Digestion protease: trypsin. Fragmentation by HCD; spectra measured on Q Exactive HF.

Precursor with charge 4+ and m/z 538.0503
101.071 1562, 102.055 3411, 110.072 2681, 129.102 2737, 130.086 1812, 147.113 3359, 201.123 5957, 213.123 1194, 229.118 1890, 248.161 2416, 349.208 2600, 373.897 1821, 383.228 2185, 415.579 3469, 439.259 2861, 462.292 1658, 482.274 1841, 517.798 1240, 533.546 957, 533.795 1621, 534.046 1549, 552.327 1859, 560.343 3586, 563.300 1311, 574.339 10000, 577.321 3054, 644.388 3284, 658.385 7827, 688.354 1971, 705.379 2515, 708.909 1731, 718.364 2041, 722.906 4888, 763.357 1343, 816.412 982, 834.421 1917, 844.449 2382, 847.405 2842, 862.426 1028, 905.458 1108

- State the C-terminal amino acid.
  K = lysine.

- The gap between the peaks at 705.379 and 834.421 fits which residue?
  A gap of 129.042 fits glutamate (E), residue mass 129.043.

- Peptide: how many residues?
  19 amino acid residues.

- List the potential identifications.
  HGLRALRETLPAEQDLTTK
Reliability: confident, 99%
Runners-up: n/a

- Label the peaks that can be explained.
  101.071 (Q immonium) | 102.055 (E immonium) | 110.072 (H immonium) | 129.102 (y1-H2O) | 130.086 (y1-NH3) | 147.113 (y1) | 201.123 (internal DL-CO) | 229.118 (internal DL) | 248.161 (y2) | 349.208 (y3) | 383.228 (b10^3) | 415.579 (b11^3) | 439.259 (b12^3) | 462.292 (y4) | 482.274 (b13^3) | 517.798 (b9^2) | 533.546 (precursor-H2O^4) | 533.795 (precursor-NH3^4) | 534.046 (precursor-NH3^4 M+1) | 563.300 (b15^3) | 574.339 (b10^2) | 577.321 (y5) | 658.385 (b12^2) | 688.354 (y6-NH3) | 705.379 (y6) | 722.906 (b13^2) | 816.412 (y7-H2O) | 834.421 (y7) | 844.449 (b15^2) | 905.458 (y8)

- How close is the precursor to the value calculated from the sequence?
  Theoretical m/z = 538.0486, thus error = +3.2 ppm.

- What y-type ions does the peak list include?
  y1, y2, y3, y4, y5, y6, y7 and y8.

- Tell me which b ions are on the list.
  b9, b10, b11, b12, b13 and b15.

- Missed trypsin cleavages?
  Missed cleavages: 2; C-terminal to R4 and R7.